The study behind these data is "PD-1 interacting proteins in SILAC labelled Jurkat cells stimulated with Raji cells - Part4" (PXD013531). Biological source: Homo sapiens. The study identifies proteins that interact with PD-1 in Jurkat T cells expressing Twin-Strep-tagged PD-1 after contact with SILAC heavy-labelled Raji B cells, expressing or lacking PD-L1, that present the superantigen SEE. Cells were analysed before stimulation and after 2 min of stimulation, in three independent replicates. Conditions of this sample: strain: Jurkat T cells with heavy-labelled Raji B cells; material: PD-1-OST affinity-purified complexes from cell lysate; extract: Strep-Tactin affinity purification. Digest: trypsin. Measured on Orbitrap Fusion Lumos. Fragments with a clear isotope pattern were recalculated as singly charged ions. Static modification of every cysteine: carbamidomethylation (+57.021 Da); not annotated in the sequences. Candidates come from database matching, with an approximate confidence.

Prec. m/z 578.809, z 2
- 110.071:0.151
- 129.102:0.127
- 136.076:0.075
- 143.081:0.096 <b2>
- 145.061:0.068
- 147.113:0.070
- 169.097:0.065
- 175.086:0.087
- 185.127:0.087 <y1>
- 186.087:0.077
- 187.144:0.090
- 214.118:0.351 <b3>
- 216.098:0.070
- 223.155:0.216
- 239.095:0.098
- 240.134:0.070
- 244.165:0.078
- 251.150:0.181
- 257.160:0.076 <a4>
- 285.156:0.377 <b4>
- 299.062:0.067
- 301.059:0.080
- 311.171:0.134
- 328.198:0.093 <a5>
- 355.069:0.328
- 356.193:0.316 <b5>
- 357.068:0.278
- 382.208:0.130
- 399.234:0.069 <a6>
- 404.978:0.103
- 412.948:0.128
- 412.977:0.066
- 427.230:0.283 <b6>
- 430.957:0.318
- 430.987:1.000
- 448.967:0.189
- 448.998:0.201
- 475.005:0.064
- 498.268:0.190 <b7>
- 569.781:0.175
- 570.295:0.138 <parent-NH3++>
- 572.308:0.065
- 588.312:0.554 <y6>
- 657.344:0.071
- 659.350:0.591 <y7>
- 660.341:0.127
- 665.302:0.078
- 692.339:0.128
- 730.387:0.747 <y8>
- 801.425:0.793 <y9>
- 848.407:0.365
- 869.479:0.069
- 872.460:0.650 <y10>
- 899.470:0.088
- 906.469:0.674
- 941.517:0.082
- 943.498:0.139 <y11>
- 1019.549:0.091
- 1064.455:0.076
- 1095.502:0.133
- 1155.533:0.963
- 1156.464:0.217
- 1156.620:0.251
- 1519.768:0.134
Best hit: AAAAAAAAGAFAGR[Label:13C(6)15N(4)]
Reliability: 0.99
Chemical formula: C43[13C]6H79N13[15N]4O15; Share of listed intensity explained: 40%; Cleavages seen: 8 of 13; Protein match: Solute carrier family 15 member 4 (SLC15A4, Q8N697); Stretches of unproven order: G9-G13